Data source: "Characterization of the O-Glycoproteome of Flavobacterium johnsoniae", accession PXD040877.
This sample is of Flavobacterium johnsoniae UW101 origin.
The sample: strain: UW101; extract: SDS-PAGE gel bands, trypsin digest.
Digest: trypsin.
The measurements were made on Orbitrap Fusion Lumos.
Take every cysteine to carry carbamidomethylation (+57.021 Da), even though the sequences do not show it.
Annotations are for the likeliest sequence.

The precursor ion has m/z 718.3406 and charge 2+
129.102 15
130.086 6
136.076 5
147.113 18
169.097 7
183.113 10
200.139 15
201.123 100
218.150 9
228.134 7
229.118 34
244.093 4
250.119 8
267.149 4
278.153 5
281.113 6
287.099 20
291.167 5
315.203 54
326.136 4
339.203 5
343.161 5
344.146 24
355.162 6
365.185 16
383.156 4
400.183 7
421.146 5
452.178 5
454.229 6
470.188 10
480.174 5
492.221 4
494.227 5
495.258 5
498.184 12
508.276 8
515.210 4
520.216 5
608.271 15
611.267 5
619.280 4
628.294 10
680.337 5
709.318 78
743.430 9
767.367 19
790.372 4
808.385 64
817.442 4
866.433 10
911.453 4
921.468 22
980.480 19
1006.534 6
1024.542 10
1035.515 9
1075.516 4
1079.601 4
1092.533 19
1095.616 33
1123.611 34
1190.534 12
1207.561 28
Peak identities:
147.113 → y1
278.153 → y2
365.185 → y3
494.227 → y4
608.271 → y5
709.318 → y6
355.162 → y6++
808.385 → y7
921.468 → y8
1035.515 → y9
1092.533 → y10
1207.561 → y11
229.118 → b2
344.146 → b3
515.210 → b5
628.294 → b6
129.102 → y1-H2O
130.086 → y1-NH3
790.372 → y7-H2O
1075.516 → y10-NH3
1190.534 → y11-NH3
326.136 → b3-H2O
383.156 → b4-H2O
498.184 → b5-NH3
611.267 → b6-NH3
201.123 → a2
200.139 → internal-NL-CO
228.134 → internal-NL
244.093 → internal-NE
287.099 → internal-DGN
400.183 → internal-LDGN
Candidate: DLDGNLVTNESMK
ID confidence: firm, 99%
PTMs: none; Monoisotopic mass: 1434.6661 Da; Mass error: +0.4 ppm; Explained intensity: 63%; Backbone bonds with an ion: 11 of 12; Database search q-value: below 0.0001; Protein's organism: Flavobacterium johnsoniae; Neutral mass: 1434.667 Da
Probably mixed in: LDDINVSANGFSGK (2+, m/z 718.85): y3 291.167, y5 495.258, y7 680.337, y8 767.367, y9 866.433, y10 980.480